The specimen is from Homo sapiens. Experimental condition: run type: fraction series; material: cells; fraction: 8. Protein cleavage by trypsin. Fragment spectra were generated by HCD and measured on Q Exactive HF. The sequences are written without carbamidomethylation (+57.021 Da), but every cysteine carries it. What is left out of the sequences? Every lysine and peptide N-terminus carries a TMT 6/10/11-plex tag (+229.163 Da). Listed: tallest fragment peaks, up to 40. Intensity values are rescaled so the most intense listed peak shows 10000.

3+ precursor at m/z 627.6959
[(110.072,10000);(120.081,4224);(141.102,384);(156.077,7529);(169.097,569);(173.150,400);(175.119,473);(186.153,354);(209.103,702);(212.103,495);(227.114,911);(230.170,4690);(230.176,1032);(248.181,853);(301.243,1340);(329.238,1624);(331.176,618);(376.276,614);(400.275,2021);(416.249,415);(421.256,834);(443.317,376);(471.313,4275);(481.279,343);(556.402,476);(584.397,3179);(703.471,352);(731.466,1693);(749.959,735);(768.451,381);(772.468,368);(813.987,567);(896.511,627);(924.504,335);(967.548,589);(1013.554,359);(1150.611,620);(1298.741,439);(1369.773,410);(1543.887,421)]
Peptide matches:
#1 VAALFPALRPGGFQAH (confidence 90%)
Calculated mass: 1880.0624 Da
Cleavages seen: 7 of 15
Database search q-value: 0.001
Taxon: Homo sapiens
Observed mass: 1880.066 Da
Termini: one end was not made by the enzyme
Residues the ladder does not order: P6-Q14
Peak labels:
[(110.072,10000) imm(H);(120.081,4224) imm(F);(141.102,384) PA-CO internal;(156.077,7529) y1;(169.097,569) PA internal;(173.150,400) unassigned;(175.119,473) unassigned;(186.153,354) unassigned;(209.103,702) y2-H2O;(212.103,495) PGG internal;(227.114,911) y2;(230.170,4690) whole tag;(230.176,1032) unassigned;(248.181,853) unassigned;(301.243,1340) a1;(329.238,1624) b1;(331.176,618) unassigned;(376.276,614) unassigned;(400.275,2021) b2;(416.249,415) unassigned;(421.256,834) unassigned;(443.317,376) a3;(471.313,4275) b3;(481.279,343) unassigned;(556.402,476) a4;(584.397,3179) b4;(703.471,352) a5;(731.466,1693) b5;(749.959,735) unassigned;(768.451,381) unassigned;(772.468,368) unassigned;(813.987,567) unassigned;(896.511,627) unassigned;(924.504,335) unassigned;(967.548,589) unassigned;(1013.554,359) unassigned;(1150.611,620) y11;(1298.741,439) unassigned;(1369.773,410) unassigned;(1543.887,421) unassigned]